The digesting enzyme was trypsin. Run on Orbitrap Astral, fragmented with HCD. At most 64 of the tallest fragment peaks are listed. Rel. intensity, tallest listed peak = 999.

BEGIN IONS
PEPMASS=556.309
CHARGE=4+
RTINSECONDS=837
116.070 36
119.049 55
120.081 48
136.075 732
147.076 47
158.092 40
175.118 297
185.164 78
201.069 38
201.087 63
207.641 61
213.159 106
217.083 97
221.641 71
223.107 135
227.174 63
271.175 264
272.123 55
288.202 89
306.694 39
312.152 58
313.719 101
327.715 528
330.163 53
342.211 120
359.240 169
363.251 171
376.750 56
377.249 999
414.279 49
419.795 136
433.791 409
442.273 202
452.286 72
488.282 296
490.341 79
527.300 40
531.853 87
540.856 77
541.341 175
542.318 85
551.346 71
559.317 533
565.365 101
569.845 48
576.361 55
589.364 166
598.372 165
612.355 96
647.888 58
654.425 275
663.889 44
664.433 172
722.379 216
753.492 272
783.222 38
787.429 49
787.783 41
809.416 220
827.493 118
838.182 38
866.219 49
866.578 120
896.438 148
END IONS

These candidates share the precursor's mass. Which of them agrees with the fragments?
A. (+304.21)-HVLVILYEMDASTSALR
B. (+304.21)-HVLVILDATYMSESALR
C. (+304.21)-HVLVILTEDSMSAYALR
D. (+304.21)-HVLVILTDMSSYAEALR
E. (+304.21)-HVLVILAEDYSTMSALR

The answer is D, (+304.21)-HVLVILTDMSSYAEALR. A count of matched b and y ions gives 14 for A, 14 for B, 15 for C, 22 for D and 15 for E.

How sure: 0.99
Peak identities: {"imm. Y": 136.075, "y(1)-NH3+": 158.092, "y(1)+": 175.118, "internal VL-CO": 185.164, "internal AE": 201.087, "internal VL": 213.159, "internal TD": 217.083, "b(1)++": 221.641, "internal IL": 227.174, "b(2)++": 271.175, "internal AEA": 272.123, "y(2)+": 288.202, "internal LTD-H2O": 312.152, "b(3)++": 327.715, "internal LTD": 330.163, "y(3)-NH3+": 342.211, "y(3)+": 359.240, "b(4)++": 377.249, "a(1)+": 414.279, "b(5)++": 433.791, "b(1)+": 442.273, "y(4)+": 488.282, "b(6)++": 490.341, "b(7)-H2O++": 531.853, "b(7)++": 540.856, "b(2)+": 541.341, "y(5)+": 559.317, "b(8)-H2O++": 589.364, "b(8)++": 598.372, "b(3)+": 654.425, "b(9)++": 663.889, "y(6)+": 722.379, "b(4)+": 753.492, "y(7)+": 809.416, "b(5)+": 866.578, "y(8)+": 896.438}